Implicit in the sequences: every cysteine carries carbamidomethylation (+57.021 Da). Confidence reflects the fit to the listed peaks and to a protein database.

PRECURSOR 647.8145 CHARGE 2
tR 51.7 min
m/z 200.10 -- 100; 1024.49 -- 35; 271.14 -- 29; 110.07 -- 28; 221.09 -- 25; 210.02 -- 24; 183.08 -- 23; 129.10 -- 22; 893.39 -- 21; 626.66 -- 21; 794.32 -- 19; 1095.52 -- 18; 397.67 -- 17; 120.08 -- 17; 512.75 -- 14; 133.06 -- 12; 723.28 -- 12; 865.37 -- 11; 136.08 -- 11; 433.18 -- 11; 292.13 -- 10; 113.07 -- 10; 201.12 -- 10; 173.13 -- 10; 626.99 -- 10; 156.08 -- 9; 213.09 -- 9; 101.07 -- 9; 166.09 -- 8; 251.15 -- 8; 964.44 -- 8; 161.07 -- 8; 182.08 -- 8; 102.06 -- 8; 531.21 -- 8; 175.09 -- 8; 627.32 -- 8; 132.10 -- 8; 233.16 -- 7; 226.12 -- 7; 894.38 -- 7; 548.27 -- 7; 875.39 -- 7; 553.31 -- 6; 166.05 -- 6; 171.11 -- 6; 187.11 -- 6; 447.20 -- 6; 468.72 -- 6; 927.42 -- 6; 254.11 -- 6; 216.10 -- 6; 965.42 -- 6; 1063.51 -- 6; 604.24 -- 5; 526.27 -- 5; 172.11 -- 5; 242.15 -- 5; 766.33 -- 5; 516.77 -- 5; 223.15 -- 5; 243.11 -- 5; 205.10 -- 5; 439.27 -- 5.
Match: AQAPDMQGGHAVL 0.99
Intensity explained: 38%
Bonds covered: 5 of 12
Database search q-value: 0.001
Organism: Homo sapiens
Stretches of unproven order: A1-Q2, P4-Q7, H10-V12
Ion assignments:
- b2, 200.10
- y10, 1024.49
- b3, 271.14
- imm(H), 110.07
- b2-NH3, 183.08
- y11, 1095.52
- y10++, 512.75
- imm(Q), 101.07
- y1, 132.10
- y11++, 548.27
- y6, 553.31
- b3-NH3, 254.11
- a2, 172.11
- internal QGG, 243.11
- y4, 439.27

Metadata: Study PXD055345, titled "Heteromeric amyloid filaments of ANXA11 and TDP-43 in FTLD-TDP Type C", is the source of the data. The sample was prepared from Homo sapiens. Sarkosyl-insoluble filaments were extracted from cortex of individuals with FTLD-TDP Type C and analysed by chymotryptic peptide mass spectrometry. The aim was to identify the proteins that make up the filaments, including ANXA11 together with TDP-43. Runs are STAGE-tip peptide fractions from two individuals. Experimental condition: material: prefrontal cortex, sarkosyl-insoluble filament extract; clinical group: FTLD-TDP type C; extract: sarkosyl-insoluble, chymotrypsin digest; fraction: 1. The proteins underwent chymotrypsin digestion. The peptide ions were fragmented by HCD; the mass spectrometer was Q Exactive Plus.